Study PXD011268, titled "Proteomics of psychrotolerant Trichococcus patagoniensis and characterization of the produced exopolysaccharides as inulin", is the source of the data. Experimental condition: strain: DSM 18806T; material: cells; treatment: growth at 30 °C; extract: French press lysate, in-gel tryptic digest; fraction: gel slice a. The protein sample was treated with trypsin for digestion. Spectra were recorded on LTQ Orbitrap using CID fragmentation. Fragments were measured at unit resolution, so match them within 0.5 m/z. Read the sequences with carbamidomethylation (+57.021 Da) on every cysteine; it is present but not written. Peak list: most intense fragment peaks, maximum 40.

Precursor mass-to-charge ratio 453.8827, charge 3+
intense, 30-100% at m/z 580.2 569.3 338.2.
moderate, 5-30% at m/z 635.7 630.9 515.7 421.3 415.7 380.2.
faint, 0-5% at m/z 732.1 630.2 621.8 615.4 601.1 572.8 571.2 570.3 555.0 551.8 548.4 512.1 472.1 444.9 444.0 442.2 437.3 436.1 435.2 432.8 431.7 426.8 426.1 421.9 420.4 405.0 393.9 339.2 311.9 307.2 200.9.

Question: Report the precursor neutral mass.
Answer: By the relation M = (m/z − 1.00728) × 3, M is 1358.626 Da.

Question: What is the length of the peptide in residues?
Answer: Length: 13 residues.

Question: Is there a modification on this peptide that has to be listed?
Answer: Yes. The peptide carries the following: oxidation on M8.

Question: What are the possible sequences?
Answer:
- VTESIAGM(ox)AHDGR	0.99

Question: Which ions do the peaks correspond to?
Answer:
580.2 y11++
415.7 y8++
515.7 y10++
630.9 y12++
380.2 y7++

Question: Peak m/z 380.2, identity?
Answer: m/z 380.2 is assigned as y7++, that is, the last 7 residues (GMAHDGR), charge 2+.

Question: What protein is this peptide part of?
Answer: Formate acetyltransferase (C8U37_10827, A0A2T5IKY9), residues 323 to 335.